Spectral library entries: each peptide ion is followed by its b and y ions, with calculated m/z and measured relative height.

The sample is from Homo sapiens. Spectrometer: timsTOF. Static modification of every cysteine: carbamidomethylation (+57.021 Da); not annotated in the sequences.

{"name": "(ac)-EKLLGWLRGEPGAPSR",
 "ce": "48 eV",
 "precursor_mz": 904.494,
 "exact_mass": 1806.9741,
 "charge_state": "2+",
 "ions": [[1395.749,87,"y13"],[1282.665,21,"y12"],[882.508,100,"b7"],[526.324,57,"b4"],[413.239,56,"b3"],[300.155,43,"b2"]]}

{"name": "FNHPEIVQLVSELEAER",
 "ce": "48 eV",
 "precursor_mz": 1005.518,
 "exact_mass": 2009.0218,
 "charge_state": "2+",
 "ions": [[1611.859,19,"y14"],[1385.763,13,"y12"],[1272.679,12,"y11"],[1173.611,13,"y10"],[965.484,28,"b8"],[932.468,22,"y8"],[837.425,19,"b7"],[833.400,37,"y7"],[746.368,13,"y6"],[738.357,52,"b6"],[625.273,37,"b5"],[617.325,35,"y5"],[504.241,23,"y4"],[496.230,19,"b4"],[399.178,100,"b3"],[375.199,21,"y3"]]}

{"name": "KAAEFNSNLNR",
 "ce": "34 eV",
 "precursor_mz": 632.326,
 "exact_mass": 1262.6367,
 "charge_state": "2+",
 "ions": [[1135.549,88,"y10"],[1064.512,61,"y9"],[993.475,56,"y8"],[975.489,12,"b9"],[864.432,100,"y7"],[862.405,86,"b8"],[717.364,41,"y6"],[516.289,59,"y4"]]}

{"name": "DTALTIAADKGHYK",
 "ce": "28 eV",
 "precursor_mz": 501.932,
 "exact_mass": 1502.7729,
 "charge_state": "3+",
 "ions": [[1103.584,33,"y10"],[1002.537,8,"y9"],[889.453,48,"y8"],[872.436,36,"b9"],[818.416,100,"y7"],[747.378,26,"y6"],[686.372,75,"b7"],[644.356,100,"y12^2"],[632.352,40,"y5"],[608.838,68,"y11^2"],[552.296,89,"y10^2"],[504.257,57,"y4"],[501.772,64,"y9^2"],[447.235,36,"y3"],[445.230,45,"y8^2"],[401.203,49,"b4"],[310.176,51,"y2"],[288.119,53,"b3"]]}

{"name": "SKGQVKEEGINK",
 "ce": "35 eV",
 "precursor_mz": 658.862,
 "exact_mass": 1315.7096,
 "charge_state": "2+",
 "ions": [[1170.611,49,"b11"],[1101.590,38,"y10"],[1056.568,22,"b10"],[916.510,46,"y8"],[817.441,100,"y7"],[689.346,39,"y6"],[628.378,65,"b6"],[431.261,61,"y4"],[401.214,36,"b4"],[261.156,39,"y2"]]}

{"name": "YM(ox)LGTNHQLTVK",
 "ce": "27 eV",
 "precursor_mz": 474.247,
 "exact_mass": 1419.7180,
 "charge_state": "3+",
 "ions": [[961.420,36,"b8"],[588.279,52,"b10^2"],[582.259,76,"b5"],[537.755,100,"b9^2"],[481.213,56,"b8^2"],[481.212,53,"b4"],[460.313,52,"y4"],[347.229,63,"y3"]]}